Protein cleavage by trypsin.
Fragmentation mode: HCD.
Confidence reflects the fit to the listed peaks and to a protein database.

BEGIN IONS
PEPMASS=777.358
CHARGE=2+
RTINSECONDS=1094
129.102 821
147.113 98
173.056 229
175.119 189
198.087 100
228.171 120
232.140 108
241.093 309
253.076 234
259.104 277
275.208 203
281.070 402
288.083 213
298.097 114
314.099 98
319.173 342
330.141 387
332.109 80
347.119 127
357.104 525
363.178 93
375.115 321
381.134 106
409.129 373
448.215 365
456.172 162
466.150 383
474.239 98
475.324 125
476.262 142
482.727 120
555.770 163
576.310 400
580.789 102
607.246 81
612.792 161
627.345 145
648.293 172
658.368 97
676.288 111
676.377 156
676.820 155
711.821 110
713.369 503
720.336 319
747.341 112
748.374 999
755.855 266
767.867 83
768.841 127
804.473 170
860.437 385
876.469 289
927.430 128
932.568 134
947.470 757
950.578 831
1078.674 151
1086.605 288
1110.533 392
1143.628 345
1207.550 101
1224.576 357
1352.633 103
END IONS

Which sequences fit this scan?
(+43.01)-ASGANYSFHKESGR
Conf.: near certain, 99%
Runners-up: nothing close

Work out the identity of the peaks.
y1 = 175.119, y2 = 232.140, b3-H2O = 241.093, b3 = 259.104, y3 = 319.173, b4 = 330.141, y4 = 448.215, y8 2+ = 474.239, y9 2+ = 555.770, y5 = 576.310, b6 = 607.246, y10 2+ = 612.792, y12 2+ = 676.820, y13-NH3 2+ = 711.821, y6 = 713.369, y13 2+ = 720.336, p-NH3 2+ = 768.841, y7 = 860.437, y8 = 947.470, y9 = 1110.533, y10-NH3 = 1207.550, y10 = 1224.576, y12 = 1352.633